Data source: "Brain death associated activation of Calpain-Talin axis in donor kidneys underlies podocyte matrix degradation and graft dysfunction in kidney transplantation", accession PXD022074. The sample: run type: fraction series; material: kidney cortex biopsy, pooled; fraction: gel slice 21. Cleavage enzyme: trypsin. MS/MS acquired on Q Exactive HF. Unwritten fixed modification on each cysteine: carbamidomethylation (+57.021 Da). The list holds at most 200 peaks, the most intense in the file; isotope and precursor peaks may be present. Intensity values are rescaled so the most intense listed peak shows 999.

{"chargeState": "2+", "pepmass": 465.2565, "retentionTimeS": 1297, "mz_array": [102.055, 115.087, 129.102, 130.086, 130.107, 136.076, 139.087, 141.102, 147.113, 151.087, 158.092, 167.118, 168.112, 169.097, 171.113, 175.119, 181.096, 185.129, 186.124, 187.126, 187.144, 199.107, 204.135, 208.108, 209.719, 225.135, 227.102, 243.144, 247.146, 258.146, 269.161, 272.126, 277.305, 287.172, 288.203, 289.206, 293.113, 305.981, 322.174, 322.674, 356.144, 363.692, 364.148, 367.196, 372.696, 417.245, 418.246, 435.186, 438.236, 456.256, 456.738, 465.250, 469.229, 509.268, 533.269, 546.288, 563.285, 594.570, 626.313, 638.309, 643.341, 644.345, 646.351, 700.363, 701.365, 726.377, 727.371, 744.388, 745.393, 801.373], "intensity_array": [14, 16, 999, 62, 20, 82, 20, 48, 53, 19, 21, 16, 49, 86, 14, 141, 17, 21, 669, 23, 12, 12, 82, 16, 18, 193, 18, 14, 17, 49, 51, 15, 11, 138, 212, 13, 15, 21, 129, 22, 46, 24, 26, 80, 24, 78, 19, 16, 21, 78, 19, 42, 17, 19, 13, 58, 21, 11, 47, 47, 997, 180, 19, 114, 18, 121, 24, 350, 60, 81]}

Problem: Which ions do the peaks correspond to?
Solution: 102.055 (immonium E), 158.092 (y1-NH3), 168.112 (b2-H2O), 169.097 (b2-NH3), 171.113 (int TP-CO), 175.119 (y1), 181.096 (int TP-H2O), 186.124 (b2), 187.126 (b2+i), 199.107 (int TP), 227.102 (int PE), 269.161 (b3-H2O), 287.172 (b3), 288.203 (y2), 289.206 (y2+i), 322.174 (y5^2), 322.674 (y5^2+i), 356.144 (int PEE), 363.692 (y6-H2O^2), 367.196 (b4-NH3), 372.696 (y6^2), 417.245 (y3), 418.246 (y3+i), 456.738 (prec-NH3^2), 469.229 (int PEEI), 546.288 (y4), 626.313 (y5-NH3), 643.341 (y5), 644.345 (y5+i), 726.377 (y6-H2O), 744.388 (y6), 745.393 (y6+i)

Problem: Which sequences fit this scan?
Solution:
1) GKTPEEIR, 0.99
Apparently also in the isolation window: KYEAAYGK (2+), giving 147.113 (y1), 204.135 (y2), 438.236 (y4), 509.268 (y5), 563.285 (b5), 801.373 (y7)